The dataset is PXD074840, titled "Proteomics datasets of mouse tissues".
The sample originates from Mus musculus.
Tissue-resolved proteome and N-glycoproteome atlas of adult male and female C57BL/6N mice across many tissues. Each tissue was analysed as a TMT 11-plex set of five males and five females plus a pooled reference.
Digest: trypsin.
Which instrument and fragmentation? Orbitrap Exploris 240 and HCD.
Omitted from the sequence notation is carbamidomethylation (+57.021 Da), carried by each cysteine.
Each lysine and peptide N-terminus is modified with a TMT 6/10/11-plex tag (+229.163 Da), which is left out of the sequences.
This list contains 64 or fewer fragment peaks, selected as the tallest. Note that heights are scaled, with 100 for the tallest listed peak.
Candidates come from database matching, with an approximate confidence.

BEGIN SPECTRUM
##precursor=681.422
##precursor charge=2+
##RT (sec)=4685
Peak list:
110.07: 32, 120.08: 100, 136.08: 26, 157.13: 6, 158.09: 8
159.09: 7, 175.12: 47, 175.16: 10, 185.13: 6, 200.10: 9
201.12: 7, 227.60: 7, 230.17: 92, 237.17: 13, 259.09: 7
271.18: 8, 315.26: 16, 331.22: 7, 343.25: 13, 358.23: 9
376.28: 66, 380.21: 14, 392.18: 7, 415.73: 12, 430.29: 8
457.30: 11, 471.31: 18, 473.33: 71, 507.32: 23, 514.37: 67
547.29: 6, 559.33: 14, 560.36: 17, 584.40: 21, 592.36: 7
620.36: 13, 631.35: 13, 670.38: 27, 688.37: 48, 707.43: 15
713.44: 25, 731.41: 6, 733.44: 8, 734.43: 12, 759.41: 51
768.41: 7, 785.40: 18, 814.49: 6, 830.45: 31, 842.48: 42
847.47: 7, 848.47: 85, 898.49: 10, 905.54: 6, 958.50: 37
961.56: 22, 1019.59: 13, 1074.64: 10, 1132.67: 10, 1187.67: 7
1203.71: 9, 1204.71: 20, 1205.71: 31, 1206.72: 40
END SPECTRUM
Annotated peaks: 175.12 is y1 | 514.37 is y4 | 905.54 is y7 | 1019.59 is y8 | 343.25 is b1 | 457.30 is b2 | 620.36 is b3 | 733.44 is b4 | 848.47 is b5 | 961.56 is b6 | 1074.64 is b7 | 158.09 is y1-17 | 271.18 is y2-17 | 315.26 is a1 | 592.36 is a3 | 392.18 is internal-YLD | 136.08 is immonium Y | 230.17 is tag ion
Putative peptide: LNYLDILLR (prob. 0.99)
Formula: C61[13C]4H109N14[15N]O16; Share of listed intensity explained: 32%; Backbone bonds with an ion: 8 of 8; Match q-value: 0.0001; Neutral mass: 1360.829 Da; Order taken from the database: none